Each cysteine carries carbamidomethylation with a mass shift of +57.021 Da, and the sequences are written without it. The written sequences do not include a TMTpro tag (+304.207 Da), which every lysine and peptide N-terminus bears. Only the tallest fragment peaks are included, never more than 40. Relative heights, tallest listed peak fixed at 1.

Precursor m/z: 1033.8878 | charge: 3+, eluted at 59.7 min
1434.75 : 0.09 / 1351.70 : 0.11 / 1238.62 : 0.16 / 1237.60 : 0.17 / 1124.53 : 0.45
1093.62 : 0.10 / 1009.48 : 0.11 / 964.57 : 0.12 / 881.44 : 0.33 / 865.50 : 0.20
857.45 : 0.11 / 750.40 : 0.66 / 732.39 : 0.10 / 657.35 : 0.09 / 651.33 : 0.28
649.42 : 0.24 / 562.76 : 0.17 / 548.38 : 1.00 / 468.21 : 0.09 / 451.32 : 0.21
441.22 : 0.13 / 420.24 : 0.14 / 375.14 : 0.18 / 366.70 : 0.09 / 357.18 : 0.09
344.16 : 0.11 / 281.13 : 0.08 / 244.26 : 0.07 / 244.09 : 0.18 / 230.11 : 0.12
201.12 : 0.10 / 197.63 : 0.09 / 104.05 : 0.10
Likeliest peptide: DSGSVMQDLLTVTQNLEVSETPK
Est. probability: 99%
Not ruled out: nothing close
Chemical formula: C120[13C]14H225N29[15N]4O47S; Precursor error: +3.7 ppm; Organism: Mus musculus; Measured neutral mass: 3098.642 Da; Residues the ladder does not order: S2-S4, Q7-D8, L10-L16, S19-E20
Marked peaks: 104.05: immonium M, 201.12: internal TV, 230.11: internal TQ, 244.09: internal QD, 344.16: internal TQN, 357.18: internal QDL, 375.14: internal MQD, 420.24: b1, 451.32: y1, 548.38: y2, 649.42: y3, 651.33: b4, 732.39: b5-H2O, 750.40: b5, 865.50: y5, 881.44: b6, 964.57: y6, 1093.62: y7, 1124.53: b8, 1237.60: b9

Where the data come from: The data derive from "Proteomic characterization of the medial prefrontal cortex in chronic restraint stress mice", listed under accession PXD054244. Sampled organism(s): Mus musculus. The sample: material: medial prefrontal cortex. Protein digestion was performed with trypsin. Instrument used: Orbitrap Fusion Lumos.